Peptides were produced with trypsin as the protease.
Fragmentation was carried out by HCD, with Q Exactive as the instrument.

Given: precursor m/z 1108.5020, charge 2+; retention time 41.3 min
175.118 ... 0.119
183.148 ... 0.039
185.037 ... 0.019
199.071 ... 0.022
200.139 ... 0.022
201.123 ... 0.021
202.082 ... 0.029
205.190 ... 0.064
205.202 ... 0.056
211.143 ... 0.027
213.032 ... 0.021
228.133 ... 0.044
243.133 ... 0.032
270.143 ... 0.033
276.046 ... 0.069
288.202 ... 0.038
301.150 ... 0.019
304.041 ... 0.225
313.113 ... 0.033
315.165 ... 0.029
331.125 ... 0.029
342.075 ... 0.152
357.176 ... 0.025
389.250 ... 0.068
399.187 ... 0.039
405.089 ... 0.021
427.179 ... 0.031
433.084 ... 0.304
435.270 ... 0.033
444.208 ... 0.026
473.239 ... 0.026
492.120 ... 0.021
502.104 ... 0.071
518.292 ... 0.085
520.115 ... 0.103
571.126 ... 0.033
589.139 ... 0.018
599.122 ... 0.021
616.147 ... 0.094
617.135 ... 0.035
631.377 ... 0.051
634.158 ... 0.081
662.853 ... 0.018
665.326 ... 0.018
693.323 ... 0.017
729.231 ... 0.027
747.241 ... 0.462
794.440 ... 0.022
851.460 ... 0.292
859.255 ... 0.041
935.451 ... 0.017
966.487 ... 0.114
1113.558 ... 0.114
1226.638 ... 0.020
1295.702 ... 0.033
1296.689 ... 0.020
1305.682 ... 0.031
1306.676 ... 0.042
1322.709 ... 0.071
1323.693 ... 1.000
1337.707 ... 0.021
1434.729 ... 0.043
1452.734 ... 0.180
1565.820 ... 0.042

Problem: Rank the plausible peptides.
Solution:
1) C[Carbamidomethyl]C[Carbamidomethyl]ESNLEPLFN[Deamidated]GYIETLR, very high

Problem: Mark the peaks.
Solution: [(175.118, "y1 +R"), (288.202, "y2 +L"), (389.250, "y3 +T"), (518.292, "y4 +E"), (631.377, "y5 +I"), (794.440, "y6 +Y"), (851.460, "y7 +G"), (966.487, "y8 +N[Deamidated]"), (1113.558, "y9 +F"), (1226.638, "y10 +L"), (1323.693, "y11 +P"), (1452.734, "y12 +E"), (1565.820, "y13 +L"), (1305.682, "y11-H2O"), (1306.676, "y11-NH3"), (1434.729, "y12-H2O"), (634.158, "b5-NH3"), (747.241, "b6-NH3"), (183.148, "int. PL-CO"), (200.139, "int. NL-CO"), (202.082, "int. SN"), (211.143, "int. PL"), (228.133, "int. NL"), (243.133, "int. LE"), (313.113, "int. ESN-H2O"), (315.165, "int. SNL"), (331.125, "int. ESN"), (357.176, "int. NLE"), (444.208, "int. ESNL"), (473.239, "int. PLFN[Deamidated]"), (693.323, "int. PLFN[Deamidated]GY")]

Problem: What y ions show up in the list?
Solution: y1, y2, y3, y4, y5, y6, y7, y8, y9, y10, y11, y12 and y13.

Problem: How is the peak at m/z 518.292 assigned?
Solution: At m/z 518.292: y4, corresponding to the last 4 residues (ETLR), charge 1+.

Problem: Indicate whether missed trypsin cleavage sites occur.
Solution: None present.

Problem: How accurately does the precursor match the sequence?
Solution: The calculated m/z comes out at 1108.5036, for an error of -1.4 ppm.